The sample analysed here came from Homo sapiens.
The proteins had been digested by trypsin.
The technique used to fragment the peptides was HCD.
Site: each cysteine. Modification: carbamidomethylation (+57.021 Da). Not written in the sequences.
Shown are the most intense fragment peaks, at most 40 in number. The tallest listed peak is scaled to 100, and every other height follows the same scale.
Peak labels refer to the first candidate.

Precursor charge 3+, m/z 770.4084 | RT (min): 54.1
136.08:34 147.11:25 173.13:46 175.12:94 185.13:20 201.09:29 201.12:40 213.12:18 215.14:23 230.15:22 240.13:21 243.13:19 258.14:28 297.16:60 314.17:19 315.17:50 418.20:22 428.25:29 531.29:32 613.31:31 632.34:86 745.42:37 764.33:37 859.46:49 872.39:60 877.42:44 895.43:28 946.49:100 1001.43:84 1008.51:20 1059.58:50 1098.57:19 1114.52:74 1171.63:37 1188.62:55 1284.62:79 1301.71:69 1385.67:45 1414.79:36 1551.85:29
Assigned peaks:
y1: 175.12
y3: 418.20
y4: 531.29
y5: 632.34
y6: 745.42
y7: 859.46
y8: 946.49
y9: 1059.58
y10: 1188.62
y11: 1301.71
y12: 1414.79
y13: 1551.85
y19^2: 1098.57
b2: 201.12
b8: 895.43
b9: 1008.51
b8-18: 877.42
a2: 173.13
int(AE): 201.09
int(LT): 215.14
int(LE): 243.13
int(LSN-18): 297.16
int(LSN): 315.17
int(LSNL): 428.25
Likeliest peptide: ISDAENKHILELSNLTIQDR (firm)
Modifications: none; Theoretical neutral mass: 2308.2023 Da; Error: +0.5 ppm; Share of listed intensity explained: 63%; Cleavages seen: 14 of 19; Species: Homo sapiens